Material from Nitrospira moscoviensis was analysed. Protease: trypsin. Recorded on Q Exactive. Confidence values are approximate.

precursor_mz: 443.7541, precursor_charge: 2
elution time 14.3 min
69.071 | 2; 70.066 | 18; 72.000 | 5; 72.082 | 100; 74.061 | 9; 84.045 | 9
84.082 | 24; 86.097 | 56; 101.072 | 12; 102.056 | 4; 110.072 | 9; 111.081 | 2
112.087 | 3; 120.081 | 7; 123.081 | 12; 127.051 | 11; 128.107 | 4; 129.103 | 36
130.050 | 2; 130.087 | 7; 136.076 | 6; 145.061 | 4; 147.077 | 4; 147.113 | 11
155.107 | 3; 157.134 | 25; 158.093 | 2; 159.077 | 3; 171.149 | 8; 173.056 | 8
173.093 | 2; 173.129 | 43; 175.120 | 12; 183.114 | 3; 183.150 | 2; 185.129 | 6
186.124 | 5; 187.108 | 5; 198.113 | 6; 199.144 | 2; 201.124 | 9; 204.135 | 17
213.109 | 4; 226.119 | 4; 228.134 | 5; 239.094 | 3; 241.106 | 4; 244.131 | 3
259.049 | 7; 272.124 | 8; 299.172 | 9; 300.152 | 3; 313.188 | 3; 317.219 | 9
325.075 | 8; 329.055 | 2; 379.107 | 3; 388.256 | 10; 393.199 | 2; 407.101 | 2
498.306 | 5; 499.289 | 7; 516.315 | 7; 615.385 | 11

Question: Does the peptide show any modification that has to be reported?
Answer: No, there is none to report.

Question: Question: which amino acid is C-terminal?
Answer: K (lysine).

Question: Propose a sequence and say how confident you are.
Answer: GDVVQALGK
Estimated confidence: 99%

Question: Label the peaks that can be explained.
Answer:
Imm-V	72.082
Imm-L/I	86.097
y1-H2O+	129.103
int AL-CO	157.134
Imm-K-NH3	84.082
y2+	204.135
Imm-Q	101.072
y1+	147.113
y6+	615.385
y4+	388.256
y3+	317.219
int VQA	299.172
Imm-Q-NH3	84.045
int VV-CO	171.149
b3+	272.124
b2+	173.056
y1-NH3+	130.087
y5-NH3+	499.289
y5+	516.315
int AL	185.129
int VQ	228.134
y2-H2O+	186.124
y2-NH3+	187.108
a2+	145.061
int QAL	313.188
a3+	244.131
int VV	199.144

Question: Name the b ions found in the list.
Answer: b2 and b3.

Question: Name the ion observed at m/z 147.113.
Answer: Identity of m/z 147.113: y1+ - the last residue (K), charge 1+.